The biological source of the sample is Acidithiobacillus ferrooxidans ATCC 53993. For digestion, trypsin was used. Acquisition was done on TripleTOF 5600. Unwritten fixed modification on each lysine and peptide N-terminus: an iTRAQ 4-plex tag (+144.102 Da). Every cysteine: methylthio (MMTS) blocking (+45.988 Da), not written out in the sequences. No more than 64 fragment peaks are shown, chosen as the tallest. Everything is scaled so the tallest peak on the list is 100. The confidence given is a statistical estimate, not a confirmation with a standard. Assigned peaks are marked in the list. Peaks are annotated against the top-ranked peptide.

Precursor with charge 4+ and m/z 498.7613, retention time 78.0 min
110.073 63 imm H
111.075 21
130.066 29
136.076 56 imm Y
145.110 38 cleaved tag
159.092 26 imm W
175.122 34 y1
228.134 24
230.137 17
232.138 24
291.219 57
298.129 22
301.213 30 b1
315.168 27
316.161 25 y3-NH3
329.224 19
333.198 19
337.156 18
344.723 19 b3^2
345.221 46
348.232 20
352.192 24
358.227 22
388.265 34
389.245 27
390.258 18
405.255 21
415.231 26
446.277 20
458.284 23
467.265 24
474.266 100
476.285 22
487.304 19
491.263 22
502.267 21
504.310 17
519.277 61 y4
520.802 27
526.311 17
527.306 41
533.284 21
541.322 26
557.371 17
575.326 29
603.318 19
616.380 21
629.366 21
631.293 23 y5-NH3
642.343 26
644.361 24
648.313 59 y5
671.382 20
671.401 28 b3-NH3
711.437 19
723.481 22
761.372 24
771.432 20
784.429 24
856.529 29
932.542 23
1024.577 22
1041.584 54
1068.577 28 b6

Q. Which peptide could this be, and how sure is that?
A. RKDWGHYLEWASR
Assignment confidence: 95%
Lower-ranked matches: none